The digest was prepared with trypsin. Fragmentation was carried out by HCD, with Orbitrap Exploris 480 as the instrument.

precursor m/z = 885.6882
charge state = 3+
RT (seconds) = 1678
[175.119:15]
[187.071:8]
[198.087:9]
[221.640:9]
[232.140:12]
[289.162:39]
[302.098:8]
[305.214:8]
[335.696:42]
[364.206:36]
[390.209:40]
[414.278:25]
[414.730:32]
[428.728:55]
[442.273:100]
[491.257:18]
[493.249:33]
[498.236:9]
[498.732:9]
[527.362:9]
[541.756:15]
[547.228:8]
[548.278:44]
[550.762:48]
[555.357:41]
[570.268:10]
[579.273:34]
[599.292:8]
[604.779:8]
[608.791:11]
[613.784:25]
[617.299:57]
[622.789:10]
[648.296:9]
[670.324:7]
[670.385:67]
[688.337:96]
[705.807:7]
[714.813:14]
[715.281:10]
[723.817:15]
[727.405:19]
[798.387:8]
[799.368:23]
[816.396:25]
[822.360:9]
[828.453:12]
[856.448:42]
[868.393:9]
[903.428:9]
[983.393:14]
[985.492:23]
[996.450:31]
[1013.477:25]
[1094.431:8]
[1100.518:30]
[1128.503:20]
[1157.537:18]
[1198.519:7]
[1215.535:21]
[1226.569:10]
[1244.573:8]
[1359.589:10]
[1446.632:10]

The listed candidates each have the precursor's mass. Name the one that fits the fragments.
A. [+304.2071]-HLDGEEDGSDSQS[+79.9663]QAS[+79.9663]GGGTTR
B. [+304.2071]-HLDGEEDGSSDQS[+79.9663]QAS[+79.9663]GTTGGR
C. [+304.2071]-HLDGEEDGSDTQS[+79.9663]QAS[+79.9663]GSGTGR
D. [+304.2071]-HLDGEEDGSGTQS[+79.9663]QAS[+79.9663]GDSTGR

It is B, [+304.2071]-HLDGEEDGSSDQS[+79.9663]QAS[+79.9663]GTTGGR. For the b and y ions, the match counts are 24 for A, 26 for B, 21 for C and 19 for D.

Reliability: highly likely, 90%
Other possibilities: [+304.2071]-HLDGEEDGSS[+79.9663]DQSQAS[+79.9663]GTTGGR [less likely, 5%]
Annotated peaks, taking the likeliest candidate:
* 175.119 = y1
* 187.071 = int GE
* 221.640 = b1++
* 232.140 = y2
* 289.162 = y3
* 302.098 = int DGE
* 305.214 = whole tag
* 335.696 = b3++
* 364.206 = b4++
* 390.209 = y4
* 414.278 = a1
* 428.728 = b5++
* 442.273 = b1
* 491.257 = y5
* 493.249 = b6++
* 527.362 = a2
* 541.756 = b7-H2O++
* 548.278 = y6
* 550.762 = b7++
* 555.357 = b2
* 570.268 = b8-H2O++
* 579.273 = b8++
* 613.784 = b9-H2O++
* 617.299 = y7-H3PO4
* 622.789 = b9++
* 670.385 = b3
* 688.337 = y8-H3PO4
* 714.813 = b11-H2O++
* 715.281 = y7
* 723.817 = b11++
* 727.405 = b4
* 816.396 = y9-H3PO4
* 822.360 = b13-H3PO4++
* 828.453 = a5
* 856.448 = b5
* 983.393 = y10-H3PO4
* 985.492 = b6
* 1100.518 = b7
* 1157.537 = b8
* 1226.569 = b9-H2O
* 1244.573 = b9
* 1446.632 = b11